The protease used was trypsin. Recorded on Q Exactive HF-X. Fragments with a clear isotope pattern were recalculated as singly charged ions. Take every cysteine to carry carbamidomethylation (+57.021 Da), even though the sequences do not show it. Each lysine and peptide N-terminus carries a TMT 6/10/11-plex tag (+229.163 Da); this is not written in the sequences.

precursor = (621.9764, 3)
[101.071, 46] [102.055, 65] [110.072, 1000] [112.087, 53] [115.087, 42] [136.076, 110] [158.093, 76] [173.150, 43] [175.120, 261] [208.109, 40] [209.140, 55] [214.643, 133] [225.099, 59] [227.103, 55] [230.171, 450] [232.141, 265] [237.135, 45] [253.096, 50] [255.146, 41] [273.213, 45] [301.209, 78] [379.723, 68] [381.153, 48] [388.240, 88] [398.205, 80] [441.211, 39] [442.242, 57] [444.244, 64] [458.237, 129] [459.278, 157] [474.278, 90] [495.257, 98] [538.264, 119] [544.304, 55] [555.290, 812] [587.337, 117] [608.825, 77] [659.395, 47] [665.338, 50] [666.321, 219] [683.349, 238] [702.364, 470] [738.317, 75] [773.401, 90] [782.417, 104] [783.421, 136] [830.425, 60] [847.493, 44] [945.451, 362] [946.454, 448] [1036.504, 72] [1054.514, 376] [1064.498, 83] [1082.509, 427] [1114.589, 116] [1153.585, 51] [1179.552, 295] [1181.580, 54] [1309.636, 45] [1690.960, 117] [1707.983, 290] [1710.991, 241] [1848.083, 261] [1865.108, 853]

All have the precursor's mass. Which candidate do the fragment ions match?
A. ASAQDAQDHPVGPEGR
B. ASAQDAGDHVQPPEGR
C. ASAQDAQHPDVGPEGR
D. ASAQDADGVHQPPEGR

Answer: B

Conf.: 0.99
Fragment matches: {"Imm-Q": 101.071, "Imm-E": 102.055, "Imm-H": 110.072, "Imm-R-NH3": 112.087, "y1-NH3": 158.093, "y1": 175.120, "internal HV-CO": 209.140, "internal DH-CO": 225.099, "internal PE": 227.103, "tag ion": 230.171, "y2": 232.141, "internal HV": 237.135, "internal DH": 253.096, "a1": 273.213, "b1": 301.209, "internal AGDH": 381.153, "b2": 388.240, "y4-NH3": 441.211, "y4": 458.237, "b3": 459.278, "y5-NH3": 538.264, "y5": 555.290, "b4": 587.337, "y6-H2O": 665.338, "y6-NH3": 666.321, "y6": 683.349, "b5": 702.364, "b6": 773.401, "y7": 782.417, "b7": 830.425, "b8": 945.451, "a9": 1054.514, "b9-H2O": 1064.498, "b9": 1082.509, "a10": 1153.585, "b10": 1181.580, "b11": 1309.636}